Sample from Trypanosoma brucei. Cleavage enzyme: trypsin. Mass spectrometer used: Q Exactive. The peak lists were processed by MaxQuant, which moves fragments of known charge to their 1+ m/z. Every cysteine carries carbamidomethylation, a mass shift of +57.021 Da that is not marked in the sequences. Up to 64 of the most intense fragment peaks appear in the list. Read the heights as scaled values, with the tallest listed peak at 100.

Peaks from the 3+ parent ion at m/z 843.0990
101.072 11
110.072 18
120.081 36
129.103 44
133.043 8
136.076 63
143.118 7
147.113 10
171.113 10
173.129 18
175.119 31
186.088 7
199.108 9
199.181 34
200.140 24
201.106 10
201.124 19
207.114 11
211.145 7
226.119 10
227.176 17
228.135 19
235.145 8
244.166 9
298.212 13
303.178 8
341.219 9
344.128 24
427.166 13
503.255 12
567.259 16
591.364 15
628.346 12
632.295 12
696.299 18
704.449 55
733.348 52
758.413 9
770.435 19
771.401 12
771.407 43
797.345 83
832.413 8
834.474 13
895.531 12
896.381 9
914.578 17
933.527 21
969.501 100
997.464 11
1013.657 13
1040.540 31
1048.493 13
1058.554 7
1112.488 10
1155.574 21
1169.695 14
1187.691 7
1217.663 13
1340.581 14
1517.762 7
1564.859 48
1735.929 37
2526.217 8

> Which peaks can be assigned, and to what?
175.119: y1 +R
567.259: y5
696.299: y6 +E
797.345: y7 +T
997.464: y9 +TV
1112.488: y10 +D
1340.581: y12 +PM
228.135: b2 +NI
341.219: b3 +L
591.364: b5 +LH
704.449: b6 +L
914.578: b8 +PL
1013.657: b9 +V
503.255: y5-CH4SO
733.348: y7-CH4SO
832.413: y8-CH4SO
1048.493: y10-CH4SO
1169.695: b11-H2O
200.140: a2
344.128: int. PMD
110.072: imm(H)

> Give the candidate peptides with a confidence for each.
NILLHLPLVSSPMDTVTESSM(+15.99)AR, 99%